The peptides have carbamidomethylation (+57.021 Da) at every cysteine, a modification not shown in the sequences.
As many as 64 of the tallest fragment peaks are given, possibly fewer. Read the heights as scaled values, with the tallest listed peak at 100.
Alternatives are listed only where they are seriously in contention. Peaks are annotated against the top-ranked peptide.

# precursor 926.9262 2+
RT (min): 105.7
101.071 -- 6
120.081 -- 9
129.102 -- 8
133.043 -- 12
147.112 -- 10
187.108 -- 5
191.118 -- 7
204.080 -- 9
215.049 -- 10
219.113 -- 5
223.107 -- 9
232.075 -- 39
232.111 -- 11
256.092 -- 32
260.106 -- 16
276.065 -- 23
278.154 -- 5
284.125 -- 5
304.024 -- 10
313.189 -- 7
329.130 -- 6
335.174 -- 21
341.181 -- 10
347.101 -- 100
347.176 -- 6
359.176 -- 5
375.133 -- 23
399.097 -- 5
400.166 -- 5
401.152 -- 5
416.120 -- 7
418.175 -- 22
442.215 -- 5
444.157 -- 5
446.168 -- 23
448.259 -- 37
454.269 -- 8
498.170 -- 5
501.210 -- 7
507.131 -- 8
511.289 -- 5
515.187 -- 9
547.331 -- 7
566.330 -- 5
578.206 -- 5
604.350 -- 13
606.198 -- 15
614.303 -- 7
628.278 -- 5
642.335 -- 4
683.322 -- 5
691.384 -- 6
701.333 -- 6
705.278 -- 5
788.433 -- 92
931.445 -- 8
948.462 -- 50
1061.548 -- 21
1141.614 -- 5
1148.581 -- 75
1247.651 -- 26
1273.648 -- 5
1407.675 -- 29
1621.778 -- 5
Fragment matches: 147.112 is y1, 278.154 is y2, 335.174 is y3, 448.259 is y4, 547.331 is y5, 604.350 is y6, 691.384 is y7, 788.433 is y8, 948.462 is y9, 1061.548 is y10, 1148.581 is y11, 1247.651 is y12, 1407.675 is y13, 1621.778 is y15, 232.075 is b2, 347.101 is b3, 446.168 is b4, 606.198 is b5, 705.278 is b6, 129.102 is y1-18, 931.445 is y9-17, 204.080 is a2, 418.175 is a4, 578.206 is a5, 187.108 is internal VS, 232.111 is internal VC-28, 260.106 is internal VC, 276.065 is internal CD, 341.181 is internal PSGV, 359.176 is internal VCV, 375.133 is internal CDV, 454.269 is internal PSGVL, 511.289 is internal PSGVLG, 133.043 is immonium C(cam)
Top candidate: ACDVCVSLCPSGVLGMK 99%
Modified residues: only the fixed ones
Formula: C75H129N21O25S4
Measured neutral mass: 1851.838 Da
Residues the ladder does not order: A1-C2

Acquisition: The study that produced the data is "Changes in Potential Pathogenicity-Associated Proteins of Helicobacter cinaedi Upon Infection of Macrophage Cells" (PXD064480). Biological source: Helicobacter cinaedi CCUG 18818 = ATCC BAA-847. Sample conditions: strain: ATCC BAA-847. enzyme=trypsin. For these measurements the instrument was Q Exactive HF.